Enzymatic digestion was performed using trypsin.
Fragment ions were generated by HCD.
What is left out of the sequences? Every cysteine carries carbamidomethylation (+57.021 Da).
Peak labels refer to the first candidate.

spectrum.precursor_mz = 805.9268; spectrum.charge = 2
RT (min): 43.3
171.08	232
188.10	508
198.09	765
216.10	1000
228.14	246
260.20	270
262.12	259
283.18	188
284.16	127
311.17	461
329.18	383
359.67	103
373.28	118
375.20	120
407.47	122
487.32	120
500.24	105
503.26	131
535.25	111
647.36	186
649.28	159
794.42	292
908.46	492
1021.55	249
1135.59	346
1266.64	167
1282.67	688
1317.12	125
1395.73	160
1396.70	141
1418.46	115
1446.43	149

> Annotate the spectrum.
260.20,y2
373.28,y3
487.32,y4
647.36,y5
794.42,y6
908.46,y7
1021.55,y8
1135.59,y9
1282.67,y10
216.10,b2
329.18,b3
198.09,b2-H2O
311.17,b3-H2O
188.10,a2
228.14,internal NL
262.12,internal FN
375.20,internal IFN

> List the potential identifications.
NTIFNLNFCNLIK
Conf.: almost certain, 99%
Alternatives: none found

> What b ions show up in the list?
b2 and b3.

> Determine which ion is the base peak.
The ion at m/z 216.10 is b2, corresponding to the first 2 residues (NT), charge 1+.

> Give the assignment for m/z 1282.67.
Peak at m/z 1282.67, assigned y10: the last 10 residues (FNLNFCNLIK), charge 1+.

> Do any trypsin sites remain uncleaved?
Missed sites: 0.